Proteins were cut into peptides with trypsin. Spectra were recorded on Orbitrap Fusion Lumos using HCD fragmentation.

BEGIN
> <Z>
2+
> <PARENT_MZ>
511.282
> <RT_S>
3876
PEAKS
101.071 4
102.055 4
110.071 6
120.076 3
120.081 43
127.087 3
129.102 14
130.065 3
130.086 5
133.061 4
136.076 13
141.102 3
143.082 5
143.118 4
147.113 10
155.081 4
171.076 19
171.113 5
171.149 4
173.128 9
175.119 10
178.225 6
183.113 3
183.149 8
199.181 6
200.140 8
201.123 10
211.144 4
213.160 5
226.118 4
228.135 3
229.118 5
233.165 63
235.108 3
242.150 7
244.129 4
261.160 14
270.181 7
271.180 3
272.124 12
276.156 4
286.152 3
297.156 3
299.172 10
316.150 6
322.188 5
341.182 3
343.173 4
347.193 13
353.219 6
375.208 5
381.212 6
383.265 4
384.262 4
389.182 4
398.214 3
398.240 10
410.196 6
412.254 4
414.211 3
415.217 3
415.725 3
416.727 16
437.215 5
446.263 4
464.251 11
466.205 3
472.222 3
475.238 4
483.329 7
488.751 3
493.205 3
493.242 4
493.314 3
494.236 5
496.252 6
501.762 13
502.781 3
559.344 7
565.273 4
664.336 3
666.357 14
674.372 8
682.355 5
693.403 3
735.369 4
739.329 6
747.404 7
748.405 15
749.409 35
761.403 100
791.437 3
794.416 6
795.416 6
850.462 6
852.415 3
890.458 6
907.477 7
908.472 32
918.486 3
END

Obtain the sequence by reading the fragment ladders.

For precursor m/z 511.282 and charge 2+: neutral mass 1020.549 Da.

y series, read from the C-terminus, beginning at water plus a proton (19.018):
y1 147.113: +128.095 = K
y2 276.156: +129.043 = E
y3 347.193: +71.037 = A
y4 446.263: +99.070 = V
y5 559.344: +113.081 = L/I
y6 674.372: +115.028 = D
y7 761.403: +87.031 = S
y8 908.472: +147.069 = F
Delta (MH+ - last y): 113.08 = L/I

The spectrum is assigned to LFSDLVAEK, calculated mass 1020.549 Da. The masses do not tell L from I, so that choice is not read from the ladders.

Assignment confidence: secure, 99%
Ions assigned: y1 +K 147.11; y2 +E 276.16; y3 +A 347.19; y4 +V 446.26; y5 +L 559.34; y6 +D 674.37; y7 +S 761.40; y8 +F 908.47; b2 +LF 261.16; y1-18 129.10; y1-17 130.09; y8-18 890.46; a2 233.17; internal SDL 316.15; internal SDLV 415.22; imm E 102.06; imm F 120.08